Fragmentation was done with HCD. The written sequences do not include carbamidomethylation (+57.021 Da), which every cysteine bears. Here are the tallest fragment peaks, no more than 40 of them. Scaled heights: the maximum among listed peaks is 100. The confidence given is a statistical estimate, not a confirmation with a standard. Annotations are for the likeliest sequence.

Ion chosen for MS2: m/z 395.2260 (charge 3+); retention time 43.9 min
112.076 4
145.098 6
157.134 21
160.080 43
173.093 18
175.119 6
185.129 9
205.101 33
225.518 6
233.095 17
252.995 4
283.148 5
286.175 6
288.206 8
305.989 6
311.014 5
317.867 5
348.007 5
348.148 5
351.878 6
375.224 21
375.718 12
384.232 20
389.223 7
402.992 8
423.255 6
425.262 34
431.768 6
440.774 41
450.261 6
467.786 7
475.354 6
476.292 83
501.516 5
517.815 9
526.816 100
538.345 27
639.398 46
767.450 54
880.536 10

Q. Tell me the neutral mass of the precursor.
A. Taking the proton mass 1.00728 off the m/z and then multiplying by 3 gives 1182.656 Da.

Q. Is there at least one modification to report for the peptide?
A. The answer is no.

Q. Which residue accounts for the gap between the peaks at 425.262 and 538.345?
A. The separation is 113.083, consistent with leucine or isoleucine (L/I) at residue mass 113.084.

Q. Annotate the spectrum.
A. 145.10 internal-TA-28; 157.13 internal-AL-28; 173.09 internal-TA; 175.12 y1; 185.13 internal-AL; 205.10 a2; 233.10 b2; 286.18 internal-TAL; 288.21 y2; 375.22 y6-18(2+); 375.72 y6-17(2+); 384.23 y6(2+); 389.22 p-18(3+); 425.26 y3; 431.77 y7-18(2+); 440.77 y7(2+); 476.29 y8(2+); 517.82 y9-18(2+); 526.82 y9(2+); 538.35 y4; 639.40 y5; 767.45 y6; 880.54 y7

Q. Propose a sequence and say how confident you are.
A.
* MTALQTLHLR [secure, 99%]

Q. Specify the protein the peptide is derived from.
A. Protein flightless-1 homolog (FLII, Q13045), residues 197 to 206.